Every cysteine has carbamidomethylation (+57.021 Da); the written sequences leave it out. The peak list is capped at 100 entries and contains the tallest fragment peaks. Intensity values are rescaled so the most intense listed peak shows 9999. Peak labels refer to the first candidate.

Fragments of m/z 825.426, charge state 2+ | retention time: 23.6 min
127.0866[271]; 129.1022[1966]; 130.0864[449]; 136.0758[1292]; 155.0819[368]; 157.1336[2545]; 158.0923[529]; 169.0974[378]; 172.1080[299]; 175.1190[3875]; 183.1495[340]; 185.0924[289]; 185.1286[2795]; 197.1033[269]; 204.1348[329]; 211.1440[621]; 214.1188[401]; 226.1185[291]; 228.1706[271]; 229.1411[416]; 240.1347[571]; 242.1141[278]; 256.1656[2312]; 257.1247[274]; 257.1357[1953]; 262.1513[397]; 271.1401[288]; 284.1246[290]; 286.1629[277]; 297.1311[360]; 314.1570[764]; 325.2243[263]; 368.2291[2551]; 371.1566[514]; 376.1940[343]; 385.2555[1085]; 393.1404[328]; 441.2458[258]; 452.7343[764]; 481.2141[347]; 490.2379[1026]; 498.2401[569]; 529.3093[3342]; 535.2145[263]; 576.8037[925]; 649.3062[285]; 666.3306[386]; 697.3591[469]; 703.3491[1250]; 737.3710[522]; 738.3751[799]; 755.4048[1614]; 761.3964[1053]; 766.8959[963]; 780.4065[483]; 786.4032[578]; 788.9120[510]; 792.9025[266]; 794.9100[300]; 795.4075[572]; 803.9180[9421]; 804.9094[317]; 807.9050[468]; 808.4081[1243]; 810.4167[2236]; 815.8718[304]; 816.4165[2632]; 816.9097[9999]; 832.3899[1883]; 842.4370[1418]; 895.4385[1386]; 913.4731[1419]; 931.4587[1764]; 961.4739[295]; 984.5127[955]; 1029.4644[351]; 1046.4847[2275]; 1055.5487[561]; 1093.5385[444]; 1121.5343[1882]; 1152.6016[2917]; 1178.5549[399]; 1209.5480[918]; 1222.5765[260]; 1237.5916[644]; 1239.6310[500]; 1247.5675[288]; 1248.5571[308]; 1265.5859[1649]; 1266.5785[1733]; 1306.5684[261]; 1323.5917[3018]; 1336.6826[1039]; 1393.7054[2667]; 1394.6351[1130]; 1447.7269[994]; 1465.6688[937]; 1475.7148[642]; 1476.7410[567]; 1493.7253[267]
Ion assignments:
816.9097 parent-NH3^2+
175.1190 y1
529.3093 y5
1152.6016 y12
1393.7054 y15
816.4165 parent-H2O^2+
368.2291 y3-NH3
257.1357 b2
1121.5343 b12
1266.5785 b14 isotope
1265.5859 b14
755.4048 y7
913.4731 y9
842.4370 y8
895.4385 b10
808.4081 b9
385.2555 y3
1336.6826 y14
1447.7269 a16
766.8959 y16-NH3^2+
984.5127 y10
576.8037 y12^2+
314.1570 b3
1237.5916 a14
1475.7148 b16
211.1440 internal PL
240.1347 internal PAA
498.2401 b5
1055.5487 y11
158.0923 y1-NH3
737.3710 b8
371.1566 internal SPEG
1239.6310 y13
780.4065 a9
697.3591 y15^2+
1093.5385 a12
229.1411 a2
214.1188 internal AAA
1178.5549 b13
666.3306 b7
169.0974 internal PA
155.0819 internal GP
297.1311 b3-NH3
481.2141 b5-NH3
183.1495 internal PL-CO
1248.5571 b14-NH3
284.1246 internal PEG
185.0924 internal PS
1247.5675 b14-H2O
649.3062 b7-NH3
242.1141 internal GPS
286.1629 a3
127.0866 internal GP-CO
Candidate: (+43.01)-GRGPSPAAASPEGSPLR
Posterior probability: 99%
Lower-ranked matches: none in contention
Formula: C68H112N24O24
Share of listed intensity explained: 56%
Cleavages seen: 13 of 16
Protein: GEM-interacting protein (GMIP, Q9P107)
Position in protein: 910-926
Taxon: Homo sapiens
Neutral mass: 1648.837 Da
Stretches of unproven order: G1-R2, P11-E12, P15-L16

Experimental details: Source species: Homo sapiens. Sample conditions: clinical group: histologically normal; time: adult; material: natural killer cells; extract: basic reversed-phase peptide fractionation; method: basic reversed-phase fractionation, LTQ Orbitrap Elite; fraction: 17. Digest: trypsin. Tandem mass spectra were obtained by HCD.